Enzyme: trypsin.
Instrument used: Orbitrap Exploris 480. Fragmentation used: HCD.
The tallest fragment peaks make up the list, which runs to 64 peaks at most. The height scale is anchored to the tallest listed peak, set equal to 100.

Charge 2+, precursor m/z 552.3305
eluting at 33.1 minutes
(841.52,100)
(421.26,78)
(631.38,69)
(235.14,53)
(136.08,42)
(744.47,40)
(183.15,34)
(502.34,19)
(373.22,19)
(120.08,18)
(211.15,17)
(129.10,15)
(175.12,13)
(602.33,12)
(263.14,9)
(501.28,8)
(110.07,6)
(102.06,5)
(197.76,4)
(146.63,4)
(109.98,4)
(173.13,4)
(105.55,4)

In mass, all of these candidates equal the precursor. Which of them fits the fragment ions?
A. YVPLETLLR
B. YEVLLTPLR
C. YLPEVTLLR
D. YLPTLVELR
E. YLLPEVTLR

Pick A, YVPLETLLR.

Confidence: very high
Identified fragments:
175.12 y(1) +R
502.34 y(4) +TLL
631.38 y(5) +E
744.47 y(6) +L
841.52 y(7) +P
421.26 y(7)^2
263.14 b(2) +YV
602.33 b(5) +PLE
235.14 a(2)
183.15 int(PL-28)
211.15 int(PL)
102.06 Imm-E
136.08 Imm-Y